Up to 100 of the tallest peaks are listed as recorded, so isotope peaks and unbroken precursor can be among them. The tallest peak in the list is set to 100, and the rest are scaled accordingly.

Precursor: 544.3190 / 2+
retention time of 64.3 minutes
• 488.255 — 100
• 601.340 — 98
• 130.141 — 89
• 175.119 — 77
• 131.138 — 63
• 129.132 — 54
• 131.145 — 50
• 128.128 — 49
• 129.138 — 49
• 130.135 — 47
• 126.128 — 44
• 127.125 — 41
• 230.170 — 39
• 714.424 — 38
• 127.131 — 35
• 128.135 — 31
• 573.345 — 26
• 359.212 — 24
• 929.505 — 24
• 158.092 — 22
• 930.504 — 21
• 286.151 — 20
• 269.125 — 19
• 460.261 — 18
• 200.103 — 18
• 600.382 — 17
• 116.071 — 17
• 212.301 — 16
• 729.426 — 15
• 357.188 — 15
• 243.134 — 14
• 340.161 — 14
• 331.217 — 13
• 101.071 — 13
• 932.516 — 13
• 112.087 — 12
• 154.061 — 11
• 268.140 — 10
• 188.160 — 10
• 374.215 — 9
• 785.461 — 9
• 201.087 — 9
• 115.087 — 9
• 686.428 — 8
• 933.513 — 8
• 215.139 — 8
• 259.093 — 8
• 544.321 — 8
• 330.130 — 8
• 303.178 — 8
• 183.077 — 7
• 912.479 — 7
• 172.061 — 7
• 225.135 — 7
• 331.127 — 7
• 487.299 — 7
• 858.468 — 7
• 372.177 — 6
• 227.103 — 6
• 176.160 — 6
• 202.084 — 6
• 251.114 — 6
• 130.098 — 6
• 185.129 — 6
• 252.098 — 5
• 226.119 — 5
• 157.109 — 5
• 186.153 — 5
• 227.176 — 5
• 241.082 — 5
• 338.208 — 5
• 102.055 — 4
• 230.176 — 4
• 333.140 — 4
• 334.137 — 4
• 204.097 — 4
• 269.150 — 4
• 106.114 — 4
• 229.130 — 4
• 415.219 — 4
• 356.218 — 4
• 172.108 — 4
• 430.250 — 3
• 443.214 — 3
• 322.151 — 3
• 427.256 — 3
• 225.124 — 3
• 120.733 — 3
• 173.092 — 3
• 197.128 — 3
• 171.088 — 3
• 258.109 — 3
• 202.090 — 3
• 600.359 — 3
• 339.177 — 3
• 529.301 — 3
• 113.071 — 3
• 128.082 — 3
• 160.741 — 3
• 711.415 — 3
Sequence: (tmt)-EELLAQR (confidence 0.99)
Mods: a TMT 6/10/11-plex tag on the N-terminus; Chemical formula: C44[13C]4H83N12[15N]O15; Theoretical neutral mass: 1086.6236 Da; Mass error: -0.2 ppm; Intensity explained: 77%; Bonds covered: 6 of 6; Order taken from the database: none
Explained peaks:
immonium Q	101.071
immonium E	102.055
immonium R-NH3	112.087
tag reporter	126.128
tag reporter	127.125
tag reporter	127.131
tag reporter	128.128
tag reporter	128.135
tag reporter	129.132
tag reporter	129.138
tag reporter	130.135
tag reporter	130.141
tag reporter	131.138
tag reporter	131.145
y1-H2O	157.109
y1-NH3	158.092
internal-AQ-CO	172.108
y1	175.119
internal-LA	185.129
internal-AQ	200.103
internal-EL-CO	215.139
internal-EL-H2O	225.124
internal-LL	227.176
intact tag	230.170
internal-EL	243.134
y2-NH3	286.151
y2	303.178
a1	331.217
internal-ELL-H2O	338.208
internal-ELL	356.218
y3-NH3	357.188
b1	359.212
y3	374.215
internal-ELLA	427.256
a2	460.261
y4	487.299
b2	488.255
precursor²⁺	544.321
a3	573.345
y5	600.382
b3	601.340
a4	686.428
y6-H2O	711.415
b4	714.424
y6	729.426
b5	785.461

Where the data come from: Sample organism: Drosophila melanogaster. Conditions of this sample: material: whole embryos; time: 3-5 h after egg laying (post-MZT); extract: iPOND streptavidin pull-down of EdU-labelled nascent chromatin; multiplexed conditions: EdU pulse and thymidine chase replicates. The enzyme used for digestion was trypsin. The technique used to fragment the peptides was HCD.